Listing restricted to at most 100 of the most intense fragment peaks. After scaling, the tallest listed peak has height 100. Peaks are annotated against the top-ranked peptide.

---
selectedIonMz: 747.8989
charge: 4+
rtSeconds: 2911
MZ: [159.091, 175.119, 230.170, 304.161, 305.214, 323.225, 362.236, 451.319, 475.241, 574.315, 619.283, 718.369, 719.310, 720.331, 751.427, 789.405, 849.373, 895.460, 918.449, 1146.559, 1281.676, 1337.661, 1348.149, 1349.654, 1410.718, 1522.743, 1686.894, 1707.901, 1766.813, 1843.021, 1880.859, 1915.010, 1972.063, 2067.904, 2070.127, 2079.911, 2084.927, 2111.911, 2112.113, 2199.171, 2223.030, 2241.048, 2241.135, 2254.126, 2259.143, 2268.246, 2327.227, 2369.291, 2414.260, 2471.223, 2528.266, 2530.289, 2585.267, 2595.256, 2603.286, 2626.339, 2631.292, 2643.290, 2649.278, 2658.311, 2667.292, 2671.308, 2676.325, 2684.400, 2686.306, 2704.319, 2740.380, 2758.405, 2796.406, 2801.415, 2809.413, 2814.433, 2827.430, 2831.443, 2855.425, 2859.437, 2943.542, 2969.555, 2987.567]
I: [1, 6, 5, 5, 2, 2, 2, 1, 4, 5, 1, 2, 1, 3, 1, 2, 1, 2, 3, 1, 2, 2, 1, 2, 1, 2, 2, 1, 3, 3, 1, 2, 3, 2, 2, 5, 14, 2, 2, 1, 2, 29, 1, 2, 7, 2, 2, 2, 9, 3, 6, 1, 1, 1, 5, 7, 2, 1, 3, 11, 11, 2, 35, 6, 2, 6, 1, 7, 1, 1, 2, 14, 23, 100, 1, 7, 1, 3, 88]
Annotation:
mz,ion
159.091,immonium W
175.119,y1
304.161,y2
305.214,intact tag
362.236,b1
574.315,b3
619.283,y4
718.369,b5
720.331,y5
789.405,b6
849.373,y6
918.449,b7
1146.559,b9
1281.676,y7
1410.718,y8
1707.901,b11
1843.021,y9
1972.063,y10
2530.289,y16
Call: [+304.2071]-GPDSGAEVEK[+304.2071]EK[+304.2071]ETWEER (prob. 0.90)
Elemental formula: C111[13C]21H209N27[15N]6O44 | Monoisotopic mass: 2987.5658 Da | Explained intensity: 9% | Bonds covered: 15 of 17 | Neutral mass: 2987.566 Da

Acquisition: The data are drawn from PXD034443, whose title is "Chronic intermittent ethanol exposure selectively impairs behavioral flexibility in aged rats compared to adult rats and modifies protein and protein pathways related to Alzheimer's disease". The sample originates from Rattus norvegicus. The digest was prepared with trypsin. Tandem mass spectra were obtained on Q Exactive HF.